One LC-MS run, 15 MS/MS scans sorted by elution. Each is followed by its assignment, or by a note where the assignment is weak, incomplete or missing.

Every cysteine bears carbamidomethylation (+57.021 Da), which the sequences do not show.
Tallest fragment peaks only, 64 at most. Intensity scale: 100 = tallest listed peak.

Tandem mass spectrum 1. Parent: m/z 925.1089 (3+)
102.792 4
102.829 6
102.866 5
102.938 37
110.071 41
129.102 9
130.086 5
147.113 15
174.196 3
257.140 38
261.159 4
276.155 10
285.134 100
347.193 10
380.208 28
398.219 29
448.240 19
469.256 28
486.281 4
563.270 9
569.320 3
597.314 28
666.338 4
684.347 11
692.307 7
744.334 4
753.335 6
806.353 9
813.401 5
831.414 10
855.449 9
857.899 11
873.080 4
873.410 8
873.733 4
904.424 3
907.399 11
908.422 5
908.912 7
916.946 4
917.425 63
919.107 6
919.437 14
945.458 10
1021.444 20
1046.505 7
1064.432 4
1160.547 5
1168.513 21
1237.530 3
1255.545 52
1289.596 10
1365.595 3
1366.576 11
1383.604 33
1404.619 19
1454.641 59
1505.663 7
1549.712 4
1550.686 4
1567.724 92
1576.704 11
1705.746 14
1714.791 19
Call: Q(-nh3)QHGEKEEDEGEQPRPFPFPRPR
Conf.: 0.20
Close rivals: QQ(-nh3)HGEKEEDEGEQPRPFPFPRPR [0.20]
The fragments leave the site open.
What each peak is, taking the likeliest candidate: immonium H at 110.07, y14++ at 855.45, precursor-H2O+++ at 919.11, precursor-NH3+++ at 919.44, b9 at 1064.43

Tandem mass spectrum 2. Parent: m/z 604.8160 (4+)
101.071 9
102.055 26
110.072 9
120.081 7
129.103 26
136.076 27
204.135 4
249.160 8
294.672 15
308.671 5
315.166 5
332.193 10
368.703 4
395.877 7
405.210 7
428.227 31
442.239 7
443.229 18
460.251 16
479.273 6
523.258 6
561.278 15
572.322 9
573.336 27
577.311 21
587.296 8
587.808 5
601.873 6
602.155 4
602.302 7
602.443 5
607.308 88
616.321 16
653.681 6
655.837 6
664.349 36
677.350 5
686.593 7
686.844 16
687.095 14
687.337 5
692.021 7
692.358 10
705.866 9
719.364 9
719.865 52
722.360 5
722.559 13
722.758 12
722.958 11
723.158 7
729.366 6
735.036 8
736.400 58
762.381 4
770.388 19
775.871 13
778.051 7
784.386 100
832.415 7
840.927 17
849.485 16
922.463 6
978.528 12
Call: N(-nh3)ALRRPSYTNGPQEIYIQQGK
Conf.: 0.20
Close rivals: NALRRPSYTN(-nh3)GPQEIYIQQGK [0.15]
The fragments leave the site open.
What each peak is, taking the likeliest candidate: immonium Q at 101.07, immonium E at 102.06, y1-H2O at 129.10, immonium Y at 136.08, y2 at 204.14, y3-NH3 at 315.17, y3 at 332.19, y6++ at 368.70, b11+++ at 405.21, y4-H2O at 442.24, y4-NH3 at 443.23, y4 at 460.25, b14+++ at 523.26, y5 at 573.34, b11++ at 607.31, b12++ at 655.84, b13++ at 719.87, y6 at 736.40, b14-NH3++ at 775.87, b14++ at 784.39, b15-NH3++ at 832.42, b15++ at 840.93, y7 at 849.49, b16++ at 922.46, y8 at 978.53

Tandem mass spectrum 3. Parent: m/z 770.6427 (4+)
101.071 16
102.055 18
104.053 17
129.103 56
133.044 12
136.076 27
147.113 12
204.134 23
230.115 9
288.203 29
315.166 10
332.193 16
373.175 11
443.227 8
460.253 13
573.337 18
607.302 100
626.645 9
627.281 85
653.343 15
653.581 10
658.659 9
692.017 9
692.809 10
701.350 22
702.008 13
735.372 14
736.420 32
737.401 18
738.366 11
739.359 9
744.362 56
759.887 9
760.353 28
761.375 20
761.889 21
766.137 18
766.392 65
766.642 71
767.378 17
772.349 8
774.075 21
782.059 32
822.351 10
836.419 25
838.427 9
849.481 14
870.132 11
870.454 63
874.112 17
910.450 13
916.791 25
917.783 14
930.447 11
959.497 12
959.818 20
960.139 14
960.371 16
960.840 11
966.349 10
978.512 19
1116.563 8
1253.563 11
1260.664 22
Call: CTLNRN(deam)ALRRPSYTN(deam)GPQEIYIQQGK
Conf.: 0.50
Close rivals: CTLN(deam)RNALRRPSYTN(deam)GPQEIYIQQGK [0.30]
The fragments leave the site open.
What each peak is, taking the likeliest candidate: immonium Q at 101.07, immonium E at 102.06, y1-H2O at 129.10, a1 at 133.04, immonium Y at 136.08, y1 at 147.11, y2 at 204.13, y3-NH3 at 315.17, y3 at 332.19, y4-NH3 at 443.23, y4 at 460.25, y5 at 573.34, b15+++ at 607.30, b17+++ at 658.66, b18+++ at 701.35, b19+++ at 744.36, b6 at 760.35, precursor-H2O++++ at 766.14, precursor-NH3++++ at 766.39, precursor-NH3++++ iso1 at 766.64, y20+++ at 774.08, b20+++ at 782.06, b21+++ at 836.42, y7 at 849.48, b22+++ at 874.11, b15++ at 910.45, b23+++ at 916.79, b16-NH3++ at 930.45, y19-NH3++ at 1116.56, y11 at 1260.66

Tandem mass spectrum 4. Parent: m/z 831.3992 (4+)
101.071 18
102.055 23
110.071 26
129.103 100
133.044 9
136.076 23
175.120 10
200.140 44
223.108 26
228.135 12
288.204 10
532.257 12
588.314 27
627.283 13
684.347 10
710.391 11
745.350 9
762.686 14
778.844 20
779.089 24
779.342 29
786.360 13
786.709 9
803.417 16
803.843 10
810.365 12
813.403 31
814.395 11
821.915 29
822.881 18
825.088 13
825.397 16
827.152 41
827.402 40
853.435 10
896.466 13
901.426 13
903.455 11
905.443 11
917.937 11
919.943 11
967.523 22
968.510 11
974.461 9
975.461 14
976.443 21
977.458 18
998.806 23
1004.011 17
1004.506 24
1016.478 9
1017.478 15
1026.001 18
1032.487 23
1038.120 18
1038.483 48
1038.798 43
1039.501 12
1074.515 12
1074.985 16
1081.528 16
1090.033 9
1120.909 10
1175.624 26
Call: KVDEYGNVE(-h2o)KQTDEYGNPVHAASVTYVATR
Conf.: 0.35
What each peak is: immonium Q at 101.07, immonium E at 102.06, immonium H at 110.07, immonium Y at 136.08, y1 at 175.12, y11++ at 588.31, y19+++ at 684.35, y6 at 710.39, precursor-NH3++++ at 827.15, precursor-NH3++++ iso1 at 827.40, y16++ at 853.44, b8 at 905.44, y9 at 967.52, y18++ at 975.46, b17++ at 976.44, b9 at 1016.48, y19-NH3++ at 1017.48, y19++ at 1026.00, y28+++ at 1032.49, b19++ at 1074.52, y20-NH3++ at 1081.53, y20++ at 1090.03, y11 at 1175.62

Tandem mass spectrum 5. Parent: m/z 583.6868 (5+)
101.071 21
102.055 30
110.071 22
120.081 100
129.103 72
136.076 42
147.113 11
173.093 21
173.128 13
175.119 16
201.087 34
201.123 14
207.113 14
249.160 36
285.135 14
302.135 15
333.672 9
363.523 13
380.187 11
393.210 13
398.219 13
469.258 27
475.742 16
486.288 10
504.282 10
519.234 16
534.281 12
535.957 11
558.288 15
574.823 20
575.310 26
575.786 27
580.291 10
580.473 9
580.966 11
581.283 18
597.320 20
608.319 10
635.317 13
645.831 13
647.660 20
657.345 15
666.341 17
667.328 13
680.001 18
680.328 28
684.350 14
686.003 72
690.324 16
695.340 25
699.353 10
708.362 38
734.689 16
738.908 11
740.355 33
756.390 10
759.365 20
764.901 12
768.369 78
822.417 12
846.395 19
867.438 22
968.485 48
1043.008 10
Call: unknown

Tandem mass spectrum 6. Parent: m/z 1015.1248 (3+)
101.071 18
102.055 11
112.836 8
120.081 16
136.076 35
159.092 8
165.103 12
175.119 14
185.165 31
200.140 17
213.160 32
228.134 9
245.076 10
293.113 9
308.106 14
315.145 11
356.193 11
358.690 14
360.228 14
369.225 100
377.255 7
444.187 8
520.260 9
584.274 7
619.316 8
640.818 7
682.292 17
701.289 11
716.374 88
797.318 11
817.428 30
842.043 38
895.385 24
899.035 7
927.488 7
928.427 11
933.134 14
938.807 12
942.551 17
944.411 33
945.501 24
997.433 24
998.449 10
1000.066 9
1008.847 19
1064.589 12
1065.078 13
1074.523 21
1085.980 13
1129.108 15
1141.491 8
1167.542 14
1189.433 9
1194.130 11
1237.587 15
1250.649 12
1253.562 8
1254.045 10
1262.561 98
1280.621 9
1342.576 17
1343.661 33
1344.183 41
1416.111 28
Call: LVFCPQQAEDDKCGDIGISIDHDDGT(-h2o)R
Conf.: 0.20
Close rivals: LVFCPQQAEDDKCGDIGISIDHDD(-h2o)GTR [0.10]; LVFCPQQAEDDKCGDIGISIDHD(-h2o)DGTR [0.10]
The fragments leave the site open.
What each peak is, taking the likeliest candidate: immonium Q at 101.07, immonium E at 102.06, immonium F at 120.08, y1 at 175.12, a2 at 185.17, b2 at 213.16, b3 at 360.23, b4 at 520.26, y11++ at 584.27, y12++ at 640.82, y6 at 682.29, y7 at 797.32, y24+++ at 895.39, y17++ at 928.43, y25+++ at 944.41, y9 at 997.43, y20++ at 1085.98, y21-NH3++ at 1141.49, y11 at 1167.54, y23-H2O++ at 1253.56, y23-NH3++ at 1254.05, y23++ at 1262.56, y12 at 1280.62, y24++ at 1342.58, y25++ at 1416.11

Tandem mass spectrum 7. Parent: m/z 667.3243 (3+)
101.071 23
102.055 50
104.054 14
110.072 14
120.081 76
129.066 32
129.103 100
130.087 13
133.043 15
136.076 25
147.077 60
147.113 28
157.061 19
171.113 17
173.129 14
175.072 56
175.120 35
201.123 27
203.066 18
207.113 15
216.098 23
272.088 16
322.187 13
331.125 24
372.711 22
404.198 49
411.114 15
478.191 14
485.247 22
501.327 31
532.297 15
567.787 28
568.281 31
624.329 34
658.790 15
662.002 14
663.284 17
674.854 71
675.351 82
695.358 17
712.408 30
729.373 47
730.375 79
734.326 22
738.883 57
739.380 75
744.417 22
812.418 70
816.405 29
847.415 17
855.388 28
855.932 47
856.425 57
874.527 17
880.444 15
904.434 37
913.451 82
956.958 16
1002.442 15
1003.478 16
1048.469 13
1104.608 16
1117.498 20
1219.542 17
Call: SSN(deam)SFQTLFENQN(deam)GRIR
Conf.: 0.90
Precursor error: +5.8 ppm
What each peak is: immonium Q at 101.07, immonium E at 102.06, immonium F at 120.08, a2 at 147.08, b2-H2O at 157.06, b2 at 175.07, y1 at 175.12, int SN(deam) at 203.07, b3-H2O at 272.09, y6++ at 372.71, int N(deam)SFQ at 478.19, y8-H2O++ at 485.25, y4 at 501.33, y9++ at 567.79, y10++ at 624.33, y11++ at 674.85, y11++ iso1 at 675.35, y12-NH3++ at 730.38, y12++ at 738.88, y12++ iso1 at 739.38, y6 at 744.42, y13++ at 812.42, y14-NH3++ at 847.42, y14++ at 855.93, y15++ at 913.45, y16++ at 956.96

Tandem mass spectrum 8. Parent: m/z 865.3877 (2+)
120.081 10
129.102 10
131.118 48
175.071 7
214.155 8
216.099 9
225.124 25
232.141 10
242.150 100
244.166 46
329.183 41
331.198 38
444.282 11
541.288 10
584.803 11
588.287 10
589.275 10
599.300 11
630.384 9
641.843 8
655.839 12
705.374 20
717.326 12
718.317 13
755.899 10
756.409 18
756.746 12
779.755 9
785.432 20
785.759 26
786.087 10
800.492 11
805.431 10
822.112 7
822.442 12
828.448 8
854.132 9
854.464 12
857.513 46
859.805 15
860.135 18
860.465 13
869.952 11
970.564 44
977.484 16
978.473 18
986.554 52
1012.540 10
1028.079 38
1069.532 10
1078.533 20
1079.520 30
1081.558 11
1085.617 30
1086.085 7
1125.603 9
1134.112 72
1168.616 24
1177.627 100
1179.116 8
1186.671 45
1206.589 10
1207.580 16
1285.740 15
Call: SSNSFQTLFENQN(deam)GR
Conf.: 0.40
Close rivals: SSNSFQTLFEN(deam)QNGR [0.15]; SSNSFQTLFENQ(deam)NGR [0.05]
The fragments leave the site open.
What each peak is, taking the likeliest candidate: immonium F at 120.08, b2 at 175.07, y2 at 232.14, y5 at 589.28, y6 at 718.32, y8 at 978.47, y9 at 1079.52, y10 at 1207.58

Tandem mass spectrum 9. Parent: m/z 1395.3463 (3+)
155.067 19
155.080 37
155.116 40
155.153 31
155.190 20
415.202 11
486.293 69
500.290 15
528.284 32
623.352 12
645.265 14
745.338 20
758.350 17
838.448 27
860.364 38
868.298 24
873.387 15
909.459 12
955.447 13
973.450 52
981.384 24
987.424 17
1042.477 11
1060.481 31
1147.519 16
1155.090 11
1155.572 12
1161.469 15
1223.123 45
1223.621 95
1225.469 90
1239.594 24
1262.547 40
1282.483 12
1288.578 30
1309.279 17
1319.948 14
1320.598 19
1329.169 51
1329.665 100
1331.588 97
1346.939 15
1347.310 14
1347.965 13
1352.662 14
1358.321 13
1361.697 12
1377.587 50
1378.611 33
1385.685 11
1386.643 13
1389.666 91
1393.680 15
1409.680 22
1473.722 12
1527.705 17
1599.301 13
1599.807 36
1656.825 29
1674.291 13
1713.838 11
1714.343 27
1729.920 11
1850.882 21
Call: LNECQLNN(deam)LNALEPDHRVESEGGLIQTWNSQHPELK
Conf.: 0.70
Close rivals: LNECQLN(deam)NLNALEPDHRVESEGGLIQTWNSQHPELK [0.20]
The fragments leave the site open.
What each peak is, taking the likeliest candidate: y4 at 486.29, y5 at 623.35, b5 at 645.27, b6 at 758.35, y7 at 838.45, b8 at 987.42, y21++ at 1223.12, y21++ iso1 at 1223.62, y10 at 1239.59, y23++ at 1329.17, y23++ iso1 at 1329.67, b24++ at 1352.66, precursor-NH3+++ at 1389.67, y24++ at 1393.68, b13 at 1527.71, y28++ at 1599.30, y28++ iso1 at 1599.81, y29++ at 1656.83, y30++ at 1713.84, y30++ iso1 at 1714.34

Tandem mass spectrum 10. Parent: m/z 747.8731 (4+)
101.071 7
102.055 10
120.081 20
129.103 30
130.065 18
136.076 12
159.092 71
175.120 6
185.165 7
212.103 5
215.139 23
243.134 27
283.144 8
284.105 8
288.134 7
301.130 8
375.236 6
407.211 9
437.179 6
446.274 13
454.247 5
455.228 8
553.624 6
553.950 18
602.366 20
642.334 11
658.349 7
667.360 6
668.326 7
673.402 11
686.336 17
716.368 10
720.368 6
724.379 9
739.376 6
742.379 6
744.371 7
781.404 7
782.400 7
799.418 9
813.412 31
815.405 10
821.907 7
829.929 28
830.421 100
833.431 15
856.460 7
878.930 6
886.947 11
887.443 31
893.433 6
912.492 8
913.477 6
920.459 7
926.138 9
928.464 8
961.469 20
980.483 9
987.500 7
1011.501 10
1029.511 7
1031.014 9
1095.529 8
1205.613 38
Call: IESEGGLIETWN(deam)PNNKPFQCAGVALSR
Conf.: 0.50
Close rivals: IESEGGLIETWNPN(deam)NKPFQCAGVALSR [0.40]
The fragments leave the site open.
What each peak is, taking the likeliest candidate: immonium Q at 101.07, immonium E at 102.06, immonium F at 120.08, immonium W at 159.09, y1 at 175.12, int PN at 212.10, a2 at 215.14, b2 at 243.13, int TW at 288.13, y3 at 375.24, y4 at 446.27, y15+++ at 553.62, y6 at 602.37, y12-H2O++ at 658.35, y12++ at 667.36, b7-H2O at 668.33, y7 at 673.40, b7 at 686.34, y13++ at 724.38, y14++ at 781.40, b8 at 799.42, y15++ at 829.93, y8 at 833.43, y16-NH3++ at 878.93, y16++ at 887.44, b9 at 928.46, y17++ at 980.48, b10-H2O at 1011.50, b10 at 1029.51, y18++ at 1031.01, y19++ at 1095.53, y11 at 1205.61

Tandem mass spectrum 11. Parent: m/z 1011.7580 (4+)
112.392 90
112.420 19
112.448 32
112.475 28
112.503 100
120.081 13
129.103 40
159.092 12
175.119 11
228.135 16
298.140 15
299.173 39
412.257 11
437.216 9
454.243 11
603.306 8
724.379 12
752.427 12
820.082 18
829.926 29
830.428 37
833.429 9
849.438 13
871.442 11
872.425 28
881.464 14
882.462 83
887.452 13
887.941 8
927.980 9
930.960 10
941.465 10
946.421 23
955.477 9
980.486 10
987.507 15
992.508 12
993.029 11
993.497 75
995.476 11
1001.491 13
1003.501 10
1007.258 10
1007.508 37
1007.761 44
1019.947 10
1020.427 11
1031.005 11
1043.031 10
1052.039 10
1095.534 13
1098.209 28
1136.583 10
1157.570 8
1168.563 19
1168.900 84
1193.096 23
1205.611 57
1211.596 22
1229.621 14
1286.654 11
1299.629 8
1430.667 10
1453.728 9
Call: LNALKPDNRIESEGGFIETWNPN(deam)NKPFQCAGVALSR
Conf.: 0.75
Close rivals: LNALKPDNRIESEGGFIETWNPNN(deam)KPFQCAGVALSR [0.05]
The fragments leave the site open.
What each peak is, taking the likeliest candidate: immonium F at 120.08, immonium W at 159.09, y1 at 175.12, b2 at 228.14, b3 at 299.17, b4 at 412.26, y11++ at 603.31, y13++ at 724.38, b7 at 752.43, y15++ at 830.43, y8 at 833.43, b8-NH3 at 849.44, b16++ at 871.44, y16++ at 887.45, b17++ at 927.98, y17++ at 980.49, b18++ at 992.51, precursor-H2O++++ at 1007.26, precursor-NH3++++ at 1007.51, precursor-NH3++++ iso1 at 1007.76, y18++ at 1031.01, b19++ at 1043.03, y19++ at 1095.53, y29+++ at 1098.21, y31+++ at 1168.90, b21++ at 1193.10, y11 at 1205.61, y32+++ at 1211.60

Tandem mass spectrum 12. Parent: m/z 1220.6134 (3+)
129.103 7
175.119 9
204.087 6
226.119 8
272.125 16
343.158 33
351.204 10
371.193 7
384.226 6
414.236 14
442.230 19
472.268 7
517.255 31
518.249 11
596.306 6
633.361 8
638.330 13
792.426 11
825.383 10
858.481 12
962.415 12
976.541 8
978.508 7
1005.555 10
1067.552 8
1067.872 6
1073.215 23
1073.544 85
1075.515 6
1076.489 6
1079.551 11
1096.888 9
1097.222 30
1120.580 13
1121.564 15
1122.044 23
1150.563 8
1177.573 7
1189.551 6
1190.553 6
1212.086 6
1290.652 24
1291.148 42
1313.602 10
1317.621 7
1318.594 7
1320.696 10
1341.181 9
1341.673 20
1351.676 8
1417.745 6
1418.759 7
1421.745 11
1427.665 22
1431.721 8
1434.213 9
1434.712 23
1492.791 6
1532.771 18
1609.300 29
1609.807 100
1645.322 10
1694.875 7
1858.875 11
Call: VN(deam)GVAPGPVWTPIQ(deam)PASKPAEMIQNLGCEVPMNR
Conf.: 0.30
Close rivals: VN(deam)GVAPGPVWTPIQPASKPAEMIQ(deam)NLGCEVPMNR [0.30]; VN(deam)GVAPGPVWTPIQPASKPAEMIQN(deam)LGCEVPMNR [0.25]
The fragments leave the site open.
What each peak is, taking the likeliest candidate: y1 at 175.12, int APG at 226.12, b3 at 272.13, int PGPV at 351.20, b4 at 371.19, int PASK at 384.23, a5 at 414.24, b5 at 442.23, y4 at 517.26, b7 at 596.31, int PGPVWT at 638.33, b9 at 792.43, y8 at 962.42, b20-H2O++ at 976.54, b10 at 978.51, y9 at 1075.52, b11 at 1079.55, y20++ at 1121.56, y21-NH3++ at 1177.57, y10 at 1189.55, y10 iso1 at 1190.55, y23++ at 1291.15, y11 at 1317.62, b26-NH3++ at 1341.18, y24++ at 1341.67, b14 at 1418.76, y25++ at 1434.71, y27++ at 1532.77, y29++ at 1609.81, y30++ at 1645.32, y31++ at 1694.88, y16 at 1858.88

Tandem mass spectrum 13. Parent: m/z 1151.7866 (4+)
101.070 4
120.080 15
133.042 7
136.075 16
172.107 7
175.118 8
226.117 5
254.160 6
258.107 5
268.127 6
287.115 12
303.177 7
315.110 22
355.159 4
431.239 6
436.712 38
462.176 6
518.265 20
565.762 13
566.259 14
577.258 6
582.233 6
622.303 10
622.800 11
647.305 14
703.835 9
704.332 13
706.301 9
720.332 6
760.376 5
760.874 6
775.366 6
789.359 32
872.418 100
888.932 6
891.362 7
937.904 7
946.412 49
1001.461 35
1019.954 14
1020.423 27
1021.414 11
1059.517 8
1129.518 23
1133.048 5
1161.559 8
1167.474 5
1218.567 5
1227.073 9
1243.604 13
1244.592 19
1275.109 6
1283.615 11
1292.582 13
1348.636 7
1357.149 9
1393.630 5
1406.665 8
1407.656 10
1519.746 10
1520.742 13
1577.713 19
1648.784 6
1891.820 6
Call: RPSYTN(deam)GPQEIYIQQGNGIFGMIFPGCPSTYQEPQESQQR
Conf.: 0.55
Close rivals: RPSYTNGPQEIYIQ(deam)QGNGIFGMIFPGCPSTYQEPQESQQR [0.20]; RPSYTNGPQEIYIQQGN(deam)GIFGMIFPGCPSTYQEPQESQQR [0.20]
The fragments leave the site open.
What each peak is, taking the likeliest candidate: immonium Q at 101.07, immonium F at 120.08, immonium C(cam) at 133.04, immonium Y at 136.08, y1 at 175.12, int PQ at 226.12, b2 at 254.16, int QE at 258.11, y2 at 303.18, int PGC at 315.11, int PQE at 355.16, y3 at 431.24, y7++ at 436.71, int FPGC at 462.18, y4 at 518.27, b10++ at 566.26, int PSTYQ at 577.26, b11++ at 622.80, y5 at 647.31, b12++ at 704.33, int PSTYQE at 706.30, b6 at 720.33, b13++ at 760.87, y6 at 775.37, y13++ at 789.36, y7 at 872.42, b15++ at 888.93, y16-NH3++ at 937.90, y16++ at 946.41, y8 at 1001.46, y17++ at 1019.95, b19++ at 1059.52, y9 at 1129.52, b20++ at 1133.05, b21++ at 1161.56, b22-NH3++ at 1218.57, b22++ at 1227.07, b11 at 1244.59, b23-NH3++ at 1275.11, b23++ at 1283.62, y10 at 1292.58, b24-NH3++ at 1348.64, b24++ at 1357.15, y11 at 1393.63, b12 at 1407.66, b13 at 1520.74, y13 at 1577.71, b14 at 1648.78, y16 at 1891.82

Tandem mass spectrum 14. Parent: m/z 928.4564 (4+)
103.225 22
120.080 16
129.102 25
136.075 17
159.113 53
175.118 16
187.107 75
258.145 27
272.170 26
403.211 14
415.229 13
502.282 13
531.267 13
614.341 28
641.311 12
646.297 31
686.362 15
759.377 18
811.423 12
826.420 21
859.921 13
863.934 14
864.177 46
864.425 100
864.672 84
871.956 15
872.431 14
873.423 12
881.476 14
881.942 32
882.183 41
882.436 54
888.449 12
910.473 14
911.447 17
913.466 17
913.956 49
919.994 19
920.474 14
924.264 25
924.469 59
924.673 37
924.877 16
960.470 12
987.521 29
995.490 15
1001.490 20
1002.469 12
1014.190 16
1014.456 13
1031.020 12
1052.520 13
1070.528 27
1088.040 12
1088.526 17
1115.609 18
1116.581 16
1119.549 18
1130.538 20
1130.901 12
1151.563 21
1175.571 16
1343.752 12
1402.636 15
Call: SVAPFGLCFNSNKIN(deam)AYPSVDLVM(ox)DKPN(deam)GPVWR
Conf.: 0.45
Close rivals: SVAPFGLCFNSN(deam)KINAYPSVDLVM(ox)DKPN(deam)GPVWR [0.20]; SVAPFGLCFN(deam)SNKINAYPSVDLVM(ox)DKPN(deam)GPVWR [0.20]; SVAPFGLCFNSNKINAYPSVDLVM(ox)DKPN(deam)GPVWR picked at isotope +1 [0.05]
What each peak is, taking the likeliest candidate: immonium F at 120.08, immonium Y at 136.08, a2 at 159.11, y1 at 175.12, b2 at 187.11, b3 at 258.15, y5 at 614.34, b14-H2O++ at 759.38, y7 at 826.42, y24+++ at 911.45, y16++ at 913.96, y25+++ at 960.47, y17++ at 995.49, y18++ at 1031.02, y9-NH3 at 1052.52, y28+++ at 1070.53, y19++ at 1088.53, y29+++ at 1119.55, y31+++ at 1175.57

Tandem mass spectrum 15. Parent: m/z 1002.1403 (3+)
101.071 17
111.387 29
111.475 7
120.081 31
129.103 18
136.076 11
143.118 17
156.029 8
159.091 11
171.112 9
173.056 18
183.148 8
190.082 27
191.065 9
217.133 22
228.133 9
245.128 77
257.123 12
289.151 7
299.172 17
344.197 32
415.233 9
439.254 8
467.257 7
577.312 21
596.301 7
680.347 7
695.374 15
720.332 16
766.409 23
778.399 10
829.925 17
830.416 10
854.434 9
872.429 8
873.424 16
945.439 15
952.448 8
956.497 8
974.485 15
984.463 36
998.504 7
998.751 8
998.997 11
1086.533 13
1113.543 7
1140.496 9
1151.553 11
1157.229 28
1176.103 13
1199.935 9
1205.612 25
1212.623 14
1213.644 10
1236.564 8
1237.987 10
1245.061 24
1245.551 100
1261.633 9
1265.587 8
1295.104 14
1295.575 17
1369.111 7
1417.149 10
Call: IESEGGFIETWN(-nh3)PNNKPFQCAGVALSR
Conf.: 0.35
What each peak is: immonium Q at 101.07, immonium F at 120.08, immonium W at 159.09, y2-NH3 at 245.13, b7 at 720.33, y15++ at 829.93, y19++ at 1086.53, y11 at 1205.61

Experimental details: Sample details: material: tempeh; extract: SDS lysate, S-Trap tryptic peptides. The proteins underwent trypsin digestion. Precursors were fragmented using HCD; instrument: Orbitrap Exploris 480.